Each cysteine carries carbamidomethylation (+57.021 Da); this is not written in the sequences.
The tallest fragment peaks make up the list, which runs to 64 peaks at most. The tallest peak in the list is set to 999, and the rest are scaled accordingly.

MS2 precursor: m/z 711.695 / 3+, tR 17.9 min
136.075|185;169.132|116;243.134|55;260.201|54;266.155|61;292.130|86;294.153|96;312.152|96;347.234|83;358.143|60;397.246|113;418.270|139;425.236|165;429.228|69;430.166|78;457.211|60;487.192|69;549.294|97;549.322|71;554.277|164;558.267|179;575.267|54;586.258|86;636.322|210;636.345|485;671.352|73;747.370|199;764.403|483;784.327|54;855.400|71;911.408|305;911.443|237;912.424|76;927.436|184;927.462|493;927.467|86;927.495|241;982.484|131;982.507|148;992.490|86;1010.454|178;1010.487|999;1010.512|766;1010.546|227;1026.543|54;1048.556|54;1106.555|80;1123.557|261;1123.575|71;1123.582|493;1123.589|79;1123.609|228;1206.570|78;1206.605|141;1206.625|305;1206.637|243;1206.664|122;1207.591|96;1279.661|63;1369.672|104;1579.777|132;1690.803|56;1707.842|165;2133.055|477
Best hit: (pyro)-QSLLEYHGVPVYQSMASLK [99%]
Molecular formula: C97H149N23O29S; Intensity explained: 50%; Residues the ladder does not order: Q1-L3, Y6-H7, S14-M15, L18-K19
Identified fragments:
1010.487 → b_9
927.462 → y_8
1123.582 → y_10
636.345 → y_6
764.403 → y_7
1206.625 → b_11
911.443 → b_8
747.370 → y_7-17
136.075 → Imm-Y
425.236 → b_4
554.277 → b_5
982.507 → a_9
418.270 → y_4
1579.777 → y_14
397.246 → a_4
1369.672 → b_12
312.152 → b_3
292.130 → internal YQ
992.490 → b_9-18
347.234 → y_3
1106.555 → y_10-17
487.192 → internal EYHG
1279.661 → y_12
266.155 → y_5-18^2+
1690.803 → y_15-18
243.134 → internal LE
1026.543 → y_9
260.201 → y_2

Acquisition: For digestion, trypsin was used. The data come from TripleTOF 5600.